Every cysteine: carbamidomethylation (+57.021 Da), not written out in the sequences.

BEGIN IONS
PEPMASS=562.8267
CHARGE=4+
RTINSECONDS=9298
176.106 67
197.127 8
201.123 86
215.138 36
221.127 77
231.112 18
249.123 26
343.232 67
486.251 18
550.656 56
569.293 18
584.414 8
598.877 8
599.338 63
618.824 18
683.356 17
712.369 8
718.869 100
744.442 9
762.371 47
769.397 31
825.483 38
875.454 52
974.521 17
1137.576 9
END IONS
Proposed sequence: DLKEIPENIKQDLQIKPVK (very likely, 90%)
Mods: none; Elemental formula: C101H174N26O31; Mass error: -2.7 ppm; Bond coverage: 6 of 18; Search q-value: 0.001; From protein: Lon protease (lon-II, Q88KI8); Organism: Pseudomonas putida; Order not fixed by the main ion series: D1-E4, P6-I9, K10-D12, L13-Q14, I15-K16, P17-K19
Marked peaks:
m/z 201.123: a2
m/z 343.232: y3
m/z 599.338: b5
m/z 550.656: y14^3+
m/z 825.483: y14^2+
m/z 486.251: b4
m/z 712.369: b12^2+
m/z 584.414: y5
m/z 598.877: y10^2+

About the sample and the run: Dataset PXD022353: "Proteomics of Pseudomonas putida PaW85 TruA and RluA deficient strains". Biological source: Pseudomonas putida KT2440. Recorded for this sample: strain: PaW85 (KT2440 isogenic); material: whole cells; genotype: wild type; medium: M9 glucose + casamino acids; time: mid-log phase. Proteins were proteolysed with trypsin. The data come from LTQ Orbitrap XL.